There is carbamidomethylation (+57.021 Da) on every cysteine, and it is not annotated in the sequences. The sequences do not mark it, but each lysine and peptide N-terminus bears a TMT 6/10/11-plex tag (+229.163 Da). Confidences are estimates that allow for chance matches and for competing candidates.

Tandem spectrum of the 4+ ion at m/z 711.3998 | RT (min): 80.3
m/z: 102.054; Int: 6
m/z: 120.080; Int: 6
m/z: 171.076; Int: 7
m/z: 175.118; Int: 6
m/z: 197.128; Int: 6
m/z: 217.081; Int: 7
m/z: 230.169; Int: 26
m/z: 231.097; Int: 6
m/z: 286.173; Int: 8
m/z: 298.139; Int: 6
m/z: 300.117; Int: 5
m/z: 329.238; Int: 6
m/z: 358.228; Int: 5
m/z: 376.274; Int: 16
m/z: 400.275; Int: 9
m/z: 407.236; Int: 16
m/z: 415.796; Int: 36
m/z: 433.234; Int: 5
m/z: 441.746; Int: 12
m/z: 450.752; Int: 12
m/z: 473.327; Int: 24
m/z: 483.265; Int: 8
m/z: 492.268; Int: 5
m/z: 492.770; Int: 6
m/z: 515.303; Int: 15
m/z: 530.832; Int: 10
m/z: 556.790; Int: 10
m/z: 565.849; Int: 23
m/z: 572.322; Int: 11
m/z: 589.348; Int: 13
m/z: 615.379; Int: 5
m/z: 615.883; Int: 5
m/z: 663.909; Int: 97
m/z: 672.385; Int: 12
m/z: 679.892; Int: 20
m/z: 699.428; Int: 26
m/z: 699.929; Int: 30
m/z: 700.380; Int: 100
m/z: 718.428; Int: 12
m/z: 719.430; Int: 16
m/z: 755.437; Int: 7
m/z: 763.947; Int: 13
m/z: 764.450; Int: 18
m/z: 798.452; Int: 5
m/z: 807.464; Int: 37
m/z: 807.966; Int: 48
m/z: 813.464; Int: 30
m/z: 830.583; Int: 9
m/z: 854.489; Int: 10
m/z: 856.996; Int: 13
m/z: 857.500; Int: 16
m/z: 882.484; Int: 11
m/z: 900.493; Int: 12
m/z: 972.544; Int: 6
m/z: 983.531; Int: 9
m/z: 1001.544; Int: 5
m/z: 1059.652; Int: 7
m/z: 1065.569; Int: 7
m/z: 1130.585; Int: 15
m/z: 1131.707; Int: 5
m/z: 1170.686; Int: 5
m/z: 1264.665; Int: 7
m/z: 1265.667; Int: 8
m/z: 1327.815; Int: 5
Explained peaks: 376.274 (y1 +K); 473.327 (y2 +P); 830.583 (y3 +K); 415.796 (y3++); 1059.652 (y5 +ND); 565.849 (y6++ +A); 615.379 (y7++ +V); 663.909 (y8++ +P); 699.428 (y9++ +A); 763.947 (y10++ +E); 807.464 (y11++ +S); 856.996 (y12++ +V); 329.238 (b1 +V); 400.275 (b2 +A); 515.303 (b3 +D); 572.322 (b4 +G); 700.380 (b5 +Q); 813.464 (b6 +I); 900.493 (b7 +S); 1001.544 (b8 +T); 1130.585 (b9 +E); 755.437 (y10-NH3++); 798.452 (y11-H2O++); 882.484 (b7-H2O); 983.531 (b8-H2O); 672.385 (a5); 197.128 (internal PV); 217.081 (internal SE); 231.097 (internal TE); 298.139 (internal EAP); 854.489 (internal PVANDK); 102.054 (E immonium); 230.169 (cleaved tag); 615.883 (y7++ iso1); 699.929 (y9++ iso1); 764.450 (y10++ iso1); 807.966 (y11++ iso1); 857.500 (y12++ iso1)
Proposed sequence: VADGQISTEVSEAPVANDKPK
Assignment confidence: 0.99
Competing matches: none
PTMs: only the fixed ones
Monoisotopic mass: 2841.5692 Da
Mass error: +0.3 ppm
Cleavages seen: 19 of 20
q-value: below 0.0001
From protein: Transporter (SLC6A1, A0ABI7WQR7)
Protein's organism: Felis catus

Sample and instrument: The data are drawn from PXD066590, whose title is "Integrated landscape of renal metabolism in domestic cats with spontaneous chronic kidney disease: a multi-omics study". The sample comes from Felis catus. The sample: material: kidney cortex. Peptides were generated by digestion with trypsin. Data were collected on Orbitrap Fusion Lumos.